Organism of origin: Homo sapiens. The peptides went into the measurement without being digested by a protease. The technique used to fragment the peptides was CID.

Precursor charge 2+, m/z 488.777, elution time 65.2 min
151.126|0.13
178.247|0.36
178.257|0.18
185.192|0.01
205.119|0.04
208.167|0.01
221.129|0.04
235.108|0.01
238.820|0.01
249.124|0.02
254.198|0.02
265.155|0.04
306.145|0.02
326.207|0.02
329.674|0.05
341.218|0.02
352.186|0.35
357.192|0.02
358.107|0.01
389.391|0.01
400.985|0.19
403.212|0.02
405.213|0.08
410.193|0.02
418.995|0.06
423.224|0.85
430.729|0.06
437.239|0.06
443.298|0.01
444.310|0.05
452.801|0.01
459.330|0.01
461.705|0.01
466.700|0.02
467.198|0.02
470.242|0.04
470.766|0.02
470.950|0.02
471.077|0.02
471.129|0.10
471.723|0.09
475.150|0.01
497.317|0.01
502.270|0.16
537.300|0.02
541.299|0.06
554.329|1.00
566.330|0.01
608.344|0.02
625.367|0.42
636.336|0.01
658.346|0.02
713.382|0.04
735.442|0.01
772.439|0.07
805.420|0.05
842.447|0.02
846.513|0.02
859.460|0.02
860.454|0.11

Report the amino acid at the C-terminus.
V, that is, valine.

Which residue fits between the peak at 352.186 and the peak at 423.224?
Measured gap 71.038 versus residue mass 71.037: a match to alanine (A).

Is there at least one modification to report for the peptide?
No, there is none to report.

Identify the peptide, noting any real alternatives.
VLQNVAFSV
Assignment confidence: almost certain

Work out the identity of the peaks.
b5 (554.329); y4 (423.224); b6 (625.367); y3 (352.186); y8-NH3 (860.454); y4-H2O (405.213); b7 (772.439); y2 (205.119); b8 (859.460); internal AFS (306.145); b6-NH3 (608.344); b5-NH3 (537.300); b8-NH3 (842.447); b3 (341.218); internal FS (235.108); y6 (636.336)

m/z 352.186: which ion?
Ion: y3. m/z: 352.186. Corresponds to the last 3 residues (FSV), charge 1+.